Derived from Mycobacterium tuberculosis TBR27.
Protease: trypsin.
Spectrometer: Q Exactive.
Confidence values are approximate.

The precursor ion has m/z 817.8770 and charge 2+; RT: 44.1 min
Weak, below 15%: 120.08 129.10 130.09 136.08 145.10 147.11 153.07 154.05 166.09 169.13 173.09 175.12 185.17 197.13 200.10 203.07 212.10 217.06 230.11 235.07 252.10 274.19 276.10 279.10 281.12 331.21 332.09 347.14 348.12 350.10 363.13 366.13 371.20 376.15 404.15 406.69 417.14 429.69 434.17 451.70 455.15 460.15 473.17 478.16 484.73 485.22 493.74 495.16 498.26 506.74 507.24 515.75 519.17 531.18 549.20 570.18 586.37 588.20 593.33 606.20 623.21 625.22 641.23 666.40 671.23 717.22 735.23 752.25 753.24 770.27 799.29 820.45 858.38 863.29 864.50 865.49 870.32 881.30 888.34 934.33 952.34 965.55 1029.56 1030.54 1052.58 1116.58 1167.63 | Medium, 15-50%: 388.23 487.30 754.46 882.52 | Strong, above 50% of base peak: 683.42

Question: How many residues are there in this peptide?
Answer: 15 residues long.

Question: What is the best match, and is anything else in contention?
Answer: (pyro)-QEYDSM(ox)QAPVVGGVR (confidence 99%)

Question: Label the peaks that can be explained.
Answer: 175.12 y1, 274.19 y2, 331.21 y3, 388.23 y4, 487.30 y5, 586.37 y6, 683.42 y7, 754.46 y8, 882.52 y9, 1029.56 y10, 1116.58 y11, 404.15 b3, 519.17 b4, 606.20 b5, 753.24 b6, 881.30 b7, 952.34 b8, 371.20 y4-NH3, 865.49 y9-NH3, 965.55 y10-CH4SO, 1052.58 y11-CH4SO, 588.20 b5-H2O, 735.23 b6-H2O, 863.29 b7-H2O, 888.34 b8-CH4SO, 934.33 b8-H2O, 376.15 a3, 169.13 int PV-CO, 197.13 int PV, 200.10 int QA, 203.07 int DS, 217.06 int SM(ox)-H2O, 235.07 int SM(ox), 276.10 int M(ox)Q, 279.10 int YD, 332.09 int DSM(ox)-H2O, 347.14 int M(ox)QA, 348.12 int YDS-H2O, 350.10 int DSM(ox), 363.13 int SM(ox)Q, 366.13 int YDS, 434.17 int SM(ox)QA, 478.16 int DSM(ox)Q, 136.08 Y immonium

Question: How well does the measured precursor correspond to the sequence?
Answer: The computed m/z is 817.8776; the error is therefore -0.7 ppm.